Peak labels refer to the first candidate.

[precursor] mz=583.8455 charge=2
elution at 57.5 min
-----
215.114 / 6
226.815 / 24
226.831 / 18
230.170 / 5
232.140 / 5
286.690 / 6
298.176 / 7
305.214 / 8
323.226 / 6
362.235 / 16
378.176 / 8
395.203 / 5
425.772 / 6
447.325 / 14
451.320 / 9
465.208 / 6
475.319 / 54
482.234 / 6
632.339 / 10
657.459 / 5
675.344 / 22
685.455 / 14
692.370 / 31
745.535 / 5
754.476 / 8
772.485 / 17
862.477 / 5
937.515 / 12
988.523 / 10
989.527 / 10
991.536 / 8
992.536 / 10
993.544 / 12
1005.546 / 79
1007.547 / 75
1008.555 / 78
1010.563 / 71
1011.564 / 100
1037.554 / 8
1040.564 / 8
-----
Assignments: 232.14: y2 +GR, 395.20: y3 +Y, 482.23: y4 +S, 692.37: y6 +PL, 362.24: b1 +(tmtpro)-G, 475.32: b2 +I, 685.46: b4 +PL, 772.49: b5 +S, 215.11: y2-NH3, 378.18: y3-NH3, 465.21: y4-NH3, 675.34: y6-NH3, 754.48: b5-H2O, 447.33: a2, 657.46: a4, 298.18: int. PLS, 305.21: cleaved tag
Assignment: (tmtpro)-GIPLSYGR, probability 99%
Modified residues: a TMTpro tag on the N-terminus
Molecular formula: C47[13C]7H88N12[15N]2O14
Calculated mass: 1165.6780 Da
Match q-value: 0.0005
Protein match: Oxidase-related protein (cbaB, Q6MI75)
Measured neutral mass: 1165.676 Da

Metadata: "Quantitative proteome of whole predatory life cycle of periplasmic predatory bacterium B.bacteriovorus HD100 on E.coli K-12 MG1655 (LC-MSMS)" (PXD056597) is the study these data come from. Source species: Bdellovibrio bacteriovorus HD100. Sample conditions: strain: HD100 and K-12 MG1655; material: cell pellet; genotype: wild type; medium: Ca/HEPES buffer. Cleavage enzyme: trypsin. Measurements were performed with Orbitrap Fusion Lumos as the instrument.